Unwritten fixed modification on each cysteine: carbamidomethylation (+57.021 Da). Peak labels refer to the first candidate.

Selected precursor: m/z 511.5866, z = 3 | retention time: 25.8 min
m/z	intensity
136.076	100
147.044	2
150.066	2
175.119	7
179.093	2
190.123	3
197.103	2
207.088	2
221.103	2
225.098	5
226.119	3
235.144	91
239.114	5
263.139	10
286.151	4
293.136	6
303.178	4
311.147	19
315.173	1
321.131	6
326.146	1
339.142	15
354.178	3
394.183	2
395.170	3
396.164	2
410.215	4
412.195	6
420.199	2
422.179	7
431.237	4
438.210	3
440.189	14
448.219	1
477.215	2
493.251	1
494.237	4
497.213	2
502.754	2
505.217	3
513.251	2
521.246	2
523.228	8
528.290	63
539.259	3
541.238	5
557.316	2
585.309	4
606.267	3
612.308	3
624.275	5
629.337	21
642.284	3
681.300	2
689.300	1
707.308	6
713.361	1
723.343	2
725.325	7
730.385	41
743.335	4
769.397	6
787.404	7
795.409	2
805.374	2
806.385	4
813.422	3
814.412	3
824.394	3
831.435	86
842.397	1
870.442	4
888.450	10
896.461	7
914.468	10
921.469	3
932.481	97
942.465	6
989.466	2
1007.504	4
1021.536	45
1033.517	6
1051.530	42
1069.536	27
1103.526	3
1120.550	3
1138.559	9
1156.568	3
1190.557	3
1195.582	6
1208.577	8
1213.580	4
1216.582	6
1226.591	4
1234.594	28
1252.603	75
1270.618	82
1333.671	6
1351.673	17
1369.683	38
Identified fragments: 175.12 y1 +R | 303.18 y2 +Q | 431.24 y3 +Q | 528.29 y4 +P | 629.34 y5 +T | 315.17 y5^2 | 730.39 y6 +T | 831.44 y7 +T | 932.48 y8 +T | 1069.54 y9 +H | 1156.57 y10 +S | 1270.62 y12 +GG | 1369.68 y13 +V | 263.14 b2 +YV | 286.15 y2-NH3 | 612.31 y5-NH3 | 713.36 y6-NH3 | 813.42 y7-H2O | 814.41 y7-NH3 | 914.47 y8-H2O | 1051.53 y9-H2O | 1138.56 y10-H2O | 1195.58 y11-H2O | 1252.60 y12-H2O | 1351.67 y13-H2O | 235.14 a2 | 197.10 int SH-CO | 207.09 int SH-H2O | 221.10 int HT-H2O | 225.10 int SH | 226.12 int PQ | 239.11 int HT | 326.15 int SHT | 339.14 int GGSH | 354.18 int PQQ | 136.08 Y immonium
Plausible peptides: {"YVGGSHTTTTPQQR": "99%"}
PTMs: none
Elemental formula: C64H101N21O23
Theoretical neutral mass: 1531.7379 Da
Bonds covered: 12 of 13
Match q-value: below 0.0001
Protein: DUF4795 domain-containing protein (g.27943, A0A1B6ENX7)
Measured neutral mass: 1531.738 Da

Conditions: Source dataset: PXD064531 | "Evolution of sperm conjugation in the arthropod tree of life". Experimental condition: organism: Cuerna striata; material: spermatostyles (pooled from several males); extract: SDS-PAGE gel slice, in-gel tryptic digest; fraction: gel slice 2. Proteins were digested with trypsin. For these measurements the instrument was Orbitrap Fusion Lumos.